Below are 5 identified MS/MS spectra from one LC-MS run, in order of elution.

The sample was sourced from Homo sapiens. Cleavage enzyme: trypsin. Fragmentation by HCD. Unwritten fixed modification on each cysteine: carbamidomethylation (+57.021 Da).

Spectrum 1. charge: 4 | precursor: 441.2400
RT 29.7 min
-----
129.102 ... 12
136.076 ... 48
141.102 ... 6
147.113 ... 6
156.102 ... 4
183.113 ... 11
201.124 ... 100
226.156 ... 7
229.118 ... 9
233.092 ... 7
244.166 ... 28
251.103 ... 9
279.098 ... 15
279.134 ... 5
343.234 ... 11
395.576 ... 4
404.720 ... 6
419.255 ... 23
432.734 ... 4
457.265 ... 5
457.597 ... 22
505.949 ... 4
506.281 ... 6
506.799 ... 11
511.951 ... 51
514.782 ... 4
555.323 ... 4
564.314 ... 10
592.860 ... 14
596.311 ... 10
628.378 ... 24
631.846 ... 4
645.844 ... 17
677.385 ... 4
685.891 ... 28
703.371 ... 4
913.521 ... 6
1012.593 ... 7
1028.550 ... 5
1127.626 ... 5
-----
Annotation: 129.10 is y1-H2O; 136.08 is Y immonium; 147.11 is y1; 201.12 is a2; 226.16 is y2-H2O; 229.12 is b2; 244.17 is y2; 251.10 is int YD-CO; 279.10 is int YD; 343.23 is y3; 395.58 is y11+++; 419.26 is y12+++; 457.60 is y13+++; 511.95 is y14+++; 592.86 is y11++; 628.38 is y12++; 677.39 is y13-NH3++; 685.89 is y13++
Best candidate: DLYDAGVKRKGTDVPK (90%)

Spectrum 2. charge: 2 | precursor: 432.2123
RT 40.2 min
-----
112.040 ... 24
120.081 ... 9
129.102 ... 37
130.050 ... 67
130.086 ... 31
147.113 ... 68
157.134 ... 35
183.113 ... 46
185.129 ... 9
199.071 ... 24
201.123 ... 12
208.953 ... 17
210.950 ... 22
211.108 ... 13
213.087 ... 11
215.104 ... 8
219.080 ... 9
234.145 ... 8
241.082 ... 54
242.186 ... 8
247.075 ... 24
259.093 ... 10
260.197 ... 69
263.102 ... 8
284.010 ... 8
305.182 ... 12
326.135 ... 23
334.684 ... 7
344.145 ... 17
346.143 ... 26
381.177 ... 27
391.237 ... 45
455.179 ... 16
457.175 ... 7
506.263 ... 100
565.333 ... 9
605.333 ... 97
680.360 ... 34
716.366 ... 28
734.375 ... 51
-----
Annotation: 129.10 is y1-H2O; 130.05 is b1; 130.09 is y1-NH3; 147.11 is y1; 215.10 is int VD; 219.08 is int DM-CO; 241.08 is b2-H2O; 242.19 is y2-H2O; 247.08 is int DM; 259.09 is b2; 260.20 is y2; 326.14 is int EVD-H2O; 344.15 is int EVD; 346.14 is int VDM; 391.24 is y3; 455.18 is b4-H2O; 506.26 is y4; 605.33 is y5; 716.37 is y6-H2O; 734.38 is y6
Best candidate: [+42.0106]-SEVDMLK (99%)

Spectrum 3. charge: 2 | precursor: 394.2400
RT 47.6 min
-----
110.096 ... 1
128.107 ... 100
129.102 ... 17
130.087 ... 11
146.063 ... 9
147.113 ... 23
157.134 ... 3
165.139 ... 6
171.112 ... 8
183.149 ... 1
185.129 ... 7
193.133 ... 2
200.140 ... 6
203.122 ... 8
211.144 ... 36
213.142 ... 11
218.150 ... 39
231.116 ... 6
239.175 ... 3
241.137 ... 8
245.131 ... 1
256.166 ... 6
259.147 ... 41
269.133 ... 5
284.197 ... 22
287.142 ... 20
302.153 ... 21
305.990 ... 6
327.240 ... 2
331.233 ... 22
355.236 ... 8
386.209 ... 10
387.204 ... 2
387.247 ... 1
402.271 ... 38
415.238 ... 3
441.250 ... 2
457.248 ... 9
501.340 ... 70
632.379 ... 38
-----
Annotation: 128.11 is a1; 129.10 is y1-H2O; 130.09 is y1-NH3; 147.11 is y1; 157.13 is int AL-CO; 171.11 is int VA; 185.13 is int AL; 200.14 is y2-H2O; 203.12 is int MV-CO; 218.15 is y2; 231.12 is int MV; 256.17 is int ALA; 259.15 is a2; 269.13 is b2-H2O; 284.20 is int VAL; 287.14 is b2; 302.15 is int MVA; 331.23 is y3; 355.24 is int VALA; 386.21 is b3; 402.27 is y4; 415.24 is int MVAL; 457.25 is b4; 501.34 is y5; 632.38 is y6
Best candidate: [+42.0106]-LMVALAK (99%)

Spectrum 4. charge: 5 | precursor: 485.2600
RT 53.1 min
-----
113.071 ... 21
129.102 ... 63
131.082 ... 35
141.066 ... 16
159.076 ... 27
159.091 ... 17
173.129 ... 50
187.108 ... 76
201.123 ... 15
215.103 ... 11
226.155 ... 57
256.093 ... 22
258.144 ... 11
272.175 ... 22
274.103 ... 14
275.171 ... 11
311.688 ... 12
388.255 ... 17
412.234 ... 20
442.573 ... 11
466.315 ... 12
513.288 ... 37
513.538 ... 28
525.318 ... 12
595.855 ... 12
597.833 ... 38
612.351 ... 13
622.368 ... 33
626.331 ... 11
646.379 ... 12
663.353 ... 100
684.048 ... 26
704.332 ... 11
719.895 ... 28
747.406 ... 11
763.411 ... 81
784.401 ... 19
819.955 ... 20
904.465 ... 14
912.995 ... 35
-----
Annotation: 129.10 is y1-H2O; 131.08 is a2; 141.07 is b2-H2O; 159.08 is b2; 159.09 is W immonium; 173.13 is int IS-CO; 187.11 is int SV; 201.12 is int IS; 215.10 is int DV; 226.16 is int PK; 256.09 is b3-H2O; 258.14 is y2-NH3; 274.10 is b3; 275.17 is y2; 311.69 is y5++; 388.26 is y3; 412.23 is int PKW; 442.57 is y11+++; 525.32 is y4; 597.83 is y10++; 612.35 is int PKWIS; 622.37 is y5; 663.35 is y11++; 684.05 is y17+++; 719.90 is y12++; 763.41 is y13++; 784.40 is b7; 819.96 is y14++; 913.00 is y15++
Best candidate: GTDVPKWISIMTERSVPHLQK (90%)

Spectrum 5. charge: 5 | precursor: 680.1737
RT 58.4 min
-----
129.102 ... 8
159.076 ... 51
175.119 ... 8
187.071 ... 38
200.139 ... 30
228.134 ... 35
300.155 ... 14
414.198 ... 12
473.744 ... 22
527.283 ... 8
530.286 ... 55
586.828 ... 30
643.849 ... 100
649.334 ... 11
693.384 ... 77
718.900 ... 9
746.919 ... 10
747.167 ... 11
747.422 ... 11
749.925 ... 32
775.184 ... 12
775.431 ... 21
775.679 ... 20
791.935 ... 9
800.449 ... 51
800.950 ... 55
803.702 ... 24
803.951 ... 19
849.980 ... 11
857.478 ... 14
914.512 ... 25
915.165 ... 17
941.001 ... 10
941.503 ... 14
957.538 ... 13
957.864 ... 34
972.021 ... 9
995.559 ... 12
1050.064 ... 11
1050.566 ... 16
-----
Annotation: 159.08 is a2; 175.12 is y1; 187.07 is b2; 200.14 is int LN-CO; 228.13 is int LN; 300.16 is b3; 414.20 is b4; 473.74 is y8++; 527.28 is b5; 530.29 is y9++; 586.83 is y10++; 643.85 is y11++; 693.38 is y12++; 749.93 is y13++; 791.94 is y14-NH3++; 800.45 is y14++; 800.95 is y14++ iso1; 849.98 is y15++; 914.51 is y16++; 941.00 is b18-H2O++; 941.50 is b9; 972.02 is y17++; 1050.06 is y19++; 1050.57 is y19++ iso1
Best candidate: DALNIETAIKTKGVDEVTIVNILTNRSNAQR (99%)